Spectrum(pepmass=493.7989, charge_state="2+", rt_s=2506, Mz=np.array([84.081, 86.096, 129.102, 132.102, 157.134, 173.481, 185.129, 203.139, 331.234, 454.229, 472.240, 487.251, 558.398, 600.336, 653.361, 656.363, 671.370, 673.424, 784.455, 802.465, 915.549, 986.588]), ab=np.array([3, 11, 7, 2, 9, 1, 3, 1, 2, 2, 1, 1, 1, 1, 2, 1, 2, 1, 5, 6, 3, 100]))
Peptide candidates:
* ALEDKVKAL (confidence 0.99)
Modifications: none
Chemical formula: C44H79N11O14
Calculated mass: 985.5808 Da
Error: +2.5 ppm
Share of listed intensity explained: 91%
Observed mass: 985.583 Da
Explained peaks: 132.102 = y1 +L, 203.139 = y2 +A, 331.234 = y3 +K, 558.398 = y5 +KV, 673.424 = y6 +D, 802.465 = y7 +E, 915.549 = y8 +L, 185.129 = b2 +AL, 656.363 = b6, 784.455 = b7 +K, 157.134 = a2, 986.588 = precursor, 472.240 = EDKV internal, 84.081 = immonium K-NH3, 86.096 = immonium L/I

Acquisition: In terms of species, the sample is from Homo sapiens. Take into account that no protease digestion was applied to these peptides. Data acquired on Orbitrap Fusion.